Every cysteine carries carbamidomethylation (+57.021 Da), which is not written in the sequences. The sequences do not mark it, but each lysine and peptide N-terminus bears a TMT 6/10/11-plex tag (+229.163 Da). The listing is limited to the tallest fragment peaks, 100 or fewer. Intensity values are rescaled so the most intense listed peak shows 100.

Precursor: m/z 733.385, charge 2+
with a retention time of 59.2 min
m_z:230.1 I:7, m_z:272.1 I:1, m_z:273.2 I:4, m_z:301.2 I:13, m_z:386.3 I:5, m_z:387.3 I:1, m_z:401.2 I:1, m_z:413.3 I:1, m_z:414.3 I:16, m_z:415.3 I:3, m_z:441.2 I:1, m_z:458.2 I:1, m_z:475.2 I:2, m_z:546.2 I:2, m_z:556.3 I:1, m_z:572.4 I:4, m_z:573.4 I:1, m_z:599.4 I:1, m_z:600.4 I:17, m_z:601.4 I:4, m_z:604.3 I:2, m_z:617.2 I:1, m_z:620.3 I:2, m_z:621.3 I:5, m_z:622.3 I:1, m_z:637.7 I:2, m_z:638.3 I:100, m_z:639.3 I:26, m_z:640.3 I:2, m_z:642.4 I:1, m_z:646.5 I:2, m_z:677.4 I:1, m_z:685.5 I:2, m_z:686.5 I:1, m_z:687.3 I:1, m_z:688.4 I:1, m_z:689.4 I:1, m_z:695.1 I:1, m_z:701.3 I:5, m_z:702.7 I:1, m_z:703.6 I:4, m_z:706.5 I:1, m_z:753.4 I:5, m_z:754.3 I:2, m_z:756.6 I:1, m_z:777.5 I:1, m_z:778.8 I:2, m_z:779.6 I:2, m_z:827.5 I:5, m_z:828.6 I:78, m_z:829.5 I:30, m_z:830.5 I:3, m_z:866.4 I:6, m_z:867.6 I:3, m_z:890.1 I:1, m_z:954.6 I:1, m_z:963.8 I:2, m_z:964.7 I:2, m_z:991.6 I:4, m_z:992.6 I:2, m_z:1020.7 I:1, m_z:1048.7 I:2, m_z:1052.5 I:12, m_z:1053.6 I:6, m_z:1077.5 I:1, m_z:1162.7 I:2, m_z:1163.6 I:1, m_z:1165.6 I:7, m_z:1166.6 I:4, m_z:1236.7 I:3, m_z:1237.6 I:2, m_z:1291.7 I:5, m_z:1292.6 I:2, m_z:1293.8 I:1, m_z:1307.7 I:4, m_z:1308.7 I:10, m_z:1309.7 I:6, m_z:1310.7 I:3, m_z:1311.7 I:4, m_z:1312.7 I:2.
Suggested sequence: AIWLDYGNER
Chance of being right: 99%
Alternatives: none in contention
Monoisotopic mass: 1464.7564 Da
Backbone bonds with an ion: 9 of 9
Source protein: Thioredoxin domain-containing protein (PECAL_1P21310, A0A8J2WXM7)
Residues: 275-284
Organism: Pelagomonas calceolata
Explained peaks:
638.3  y5
753.4  y6
866.4  y7
1052.5  y8
1165.6  y9
301.2  b1
414.3  b2
600.4  b3
828.6  b5
991.6  b6
1048.7  b7
1162.7  b8
1291.7  b9
621.3  y5-NH3
273.2  a1
386.3  a2
572.4  a3
415.3  b2+i
601.4  b3+i
622.3  y5-NH3+i
639.3  y5+i
754.3  y6+i
829.5  b5+i
867.6  y7+i
992.6  b6+i
1053.6  y8+i
1163.6  b8+i
1166.6  y9+i
1292.6  b9+i

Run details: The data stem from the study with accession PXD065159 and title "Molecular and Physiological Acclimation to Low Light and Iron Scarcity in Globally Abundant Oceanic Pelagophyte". The sample derives from Pelagomonas calceolata. The protein sample was treated with trypsin for digestion. The peptide ions were fragmented by CID; the mass spectrometer was LTQ Orbitrap Velos. Expect fragment mass errors of up to 0.5 m/z.